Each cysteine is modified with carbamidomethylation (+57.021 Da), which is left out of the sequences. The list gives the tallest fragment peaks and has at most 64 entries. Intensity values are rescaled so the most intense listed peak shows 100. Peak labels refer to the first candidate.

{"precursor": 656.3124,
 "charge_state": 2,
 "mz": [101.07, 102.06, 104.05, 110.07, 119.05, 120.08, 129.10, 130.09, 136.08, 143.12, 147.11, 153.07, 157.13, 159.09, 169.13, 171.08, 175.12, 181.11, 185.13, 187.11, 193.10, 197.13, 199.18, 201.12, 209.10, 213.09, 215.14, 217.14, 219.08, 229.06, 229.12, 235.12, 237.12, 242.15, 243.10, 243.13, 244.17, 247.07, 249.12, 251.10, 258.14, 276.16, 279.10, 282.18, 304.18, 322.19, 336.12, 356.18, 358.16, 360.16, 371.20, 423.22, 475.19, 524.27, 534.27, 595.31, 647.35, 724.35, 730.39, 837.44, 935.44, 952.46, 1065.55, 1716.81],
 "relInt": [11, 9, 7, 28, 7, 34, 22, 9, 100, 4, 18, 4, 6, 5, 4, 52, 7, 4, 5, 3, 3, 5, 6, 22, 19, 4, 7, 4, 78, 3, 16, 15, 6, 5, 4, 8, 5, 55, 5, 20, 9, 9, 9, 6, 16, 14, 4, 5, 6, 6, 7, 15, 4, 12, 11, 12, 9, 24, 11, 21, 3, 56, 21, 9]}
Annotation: y1 = 147.11 | y2 = 276.16 | y3 = 423.22 | y4 = 524.27 | y5 = 595.31 | y6 = 724.35 | y7 = 837.44 | y8 = 952.46 | y9 = 1065.55 | b2 = 247.07 | b3 = 360.16 | b4 = 475.19 | y1-H2O = 129.10 | y1-NH3 = 130.09 | y2-H2O = 258.14 | y8-NH3 = 935.44 | b2-H2O = 229.06 | a2 = 219.08 | ID-CO internal = 201.12 | LE-CO internal = 215.14 | ID internal = 229.12 | LE internal = 243.13 | TF internal = 249.12 | DLE internal = 358.16 | imm E = 102.06 | imm M = 104.05 | imm F = 120.08
Interpretation: DMIDLEATFEK (prob. 99%)
Monoisotopic mass: 1310.6064 Da
Error: +2.9 ppm
Precursor neutral mass: 1310.610 Da
Order not fixed by the main ion series: D1-M2

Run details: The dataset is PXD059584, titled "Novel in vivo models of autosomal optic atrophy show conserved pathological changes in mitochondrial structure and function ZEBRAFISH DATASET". The sample material stems from Danio rerio. Sample conditions: material: larval heads. Digestion protease: trypsin. Mass spectrometer: Q Exactive. These are deconvoluted peaks, so an ion of higher charge, the precursor included, can appear at its 1+ m/z.